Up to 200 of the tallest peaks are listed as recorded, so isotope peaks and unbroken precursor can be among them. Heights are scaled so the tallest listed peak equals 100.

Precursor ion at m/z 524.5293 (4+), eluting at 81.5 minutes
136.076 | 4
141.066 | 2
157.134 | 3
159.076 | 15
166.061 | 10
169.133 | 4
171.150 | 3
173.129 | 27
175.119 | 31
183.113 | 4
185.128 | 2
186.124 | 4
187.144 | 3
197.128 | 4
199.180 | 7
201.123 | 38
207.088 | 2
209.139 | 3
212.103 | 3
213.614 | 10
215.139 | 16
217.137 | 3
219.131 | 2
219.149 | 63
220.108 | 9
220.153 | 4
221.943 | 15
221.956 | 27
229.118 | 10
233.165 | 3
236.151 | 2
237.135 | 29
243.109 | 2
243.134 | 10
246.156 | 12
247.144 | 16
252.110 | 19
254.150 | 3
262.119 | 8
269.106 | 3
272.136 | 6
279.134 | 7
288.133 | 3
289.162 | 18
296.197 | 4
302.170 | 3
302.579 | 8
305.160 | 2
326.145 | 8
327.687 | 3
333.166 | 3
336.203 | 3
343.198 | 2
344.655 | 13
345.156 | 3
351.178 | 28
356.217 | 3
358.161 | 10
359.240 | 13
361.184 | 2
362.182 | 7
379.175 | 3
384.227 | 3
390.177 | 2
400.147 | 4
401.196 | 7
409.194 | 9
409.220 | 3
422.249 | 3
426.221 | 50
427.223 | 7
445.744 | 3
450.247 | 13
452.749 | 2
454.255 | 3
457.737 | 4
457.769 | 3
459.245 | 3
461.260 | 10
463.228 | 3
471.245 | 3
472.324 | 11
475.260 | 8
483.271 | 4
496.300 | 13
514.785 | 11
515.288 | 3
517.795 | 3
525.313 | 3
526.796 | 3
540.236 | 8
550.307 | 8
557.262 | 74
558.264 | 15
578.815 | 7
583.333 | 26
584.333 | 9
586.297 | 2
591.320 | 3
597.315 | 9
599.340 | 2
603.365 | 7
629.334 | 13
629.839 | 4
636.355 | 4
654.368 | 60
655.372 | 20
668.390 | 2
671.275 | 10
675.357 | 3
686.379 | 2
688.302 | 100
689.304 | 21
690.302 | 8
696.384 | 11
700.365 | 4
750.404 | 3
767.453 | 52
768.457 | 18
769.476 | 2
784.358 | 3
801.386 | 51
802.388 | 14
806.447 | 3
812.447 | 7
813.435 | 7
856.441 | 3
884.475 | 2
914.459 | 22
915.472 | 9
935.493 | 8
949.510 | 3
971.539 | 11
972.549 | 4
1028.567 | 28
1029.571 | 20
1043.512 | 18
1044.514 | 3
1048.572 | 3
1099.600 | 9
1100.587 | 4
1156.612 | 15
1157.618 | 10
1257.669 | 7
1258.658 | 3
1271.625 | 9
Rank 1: FVVHNVKDLELLMMHNR [firm, 99%]
Mods: none
Molecular formula: C93H151N27O24S2
Monoisotopic mass: 2094.0867 Da
Mass error: +0.7 ppm
Backbone bonds with an ion: 13 of 16
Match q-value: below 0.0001
Ions assigned: 688.302 [y(5)+]; 557.262 [y(4)+]; 219.149 [a(2)+]; 801.386 [y(6)+]; 426.221 [y(3)+]; 175.119 [y(1)+]; 237.135 [internal-VH]; 351.178 [internal-VHN]; 689.304 [y(5)+ isotope]; 252.110 [internal-HN]; 1043.512 [y(8)+]; 289.162 [y(2)+]; 247.144 [b(2)+]; 215.139 [internal-LE-CO]; 558.264 [y(4)+ isotope]; 802.388 [y(6)+ isotope]; 450.247 [internal-VVHN]; 344.655 [y(5)++]; 696.384 [b(6)+]; 243.134 [internal-LE]; 213.614 [y(3)++]; 358.161 [internal-DLE]; 671.275 [y(5)-NH3+]; 229.118 [internal-DL]; 409.194 [y(3)-NH3+]; 597.315 [b(5)+]; 1271.625 [y(10)+]; 690.302 [y(5)+ 2nd isotope]; 540.236 [y(4)-NH3+]; 427.223 [y(3)+ isotope]; 401.196 [y(6)++]; 279.134 [y(4)++]; 272.136 [y(2)-NH3+]; 400.147 [internal-MMH]; 700.365 [y(11)++]; 457.737 [y(7)++]; 220.153 [a(2)+ isotope]; 483.271 [b(4)+]; 471.245 [internal-DLEL]; 269.106 [internal-MH]; 1044.514 [y(8)+ isotope]; 209.139 [internal-VH-CO]; 526.796 [b(9)++]; 784.358 [y(6)-NH3+]; 517.795 [b(9)-H2O++]; 356.217 [internal-LEL]; 591.320 [b(10)++]; 345.156 [y(5)++ isotope]; 336.203 [internal-VVH]; 343.198 [internal-VKD]; 668.390 [a(6)+]
Likely co-fragmented peptide: ISITGAGGFIASHIAR (3+), giving 201.123 [b(2)+]; 246.156 [y(2)+]; 359.240 [y(3)+]; 496.300 [y(4)+]; 583.333 [y(5)+]; 654.368 [y(6)+]; 767.453 [y(7)+]; 971.539 [y(9)+]; 1028.567 [y(10)+]; 1099.600 [y(11)+]; 1257.669 [y(13)+]

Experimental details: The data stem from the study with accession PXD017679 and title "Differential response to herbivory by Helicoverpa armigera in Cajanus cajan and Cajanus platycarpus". Sample: Cajanus cajan. Recorded for this sample: material: leaf. Digestion of the proteins employed trypsin. Instrument used: Q Exactive HF.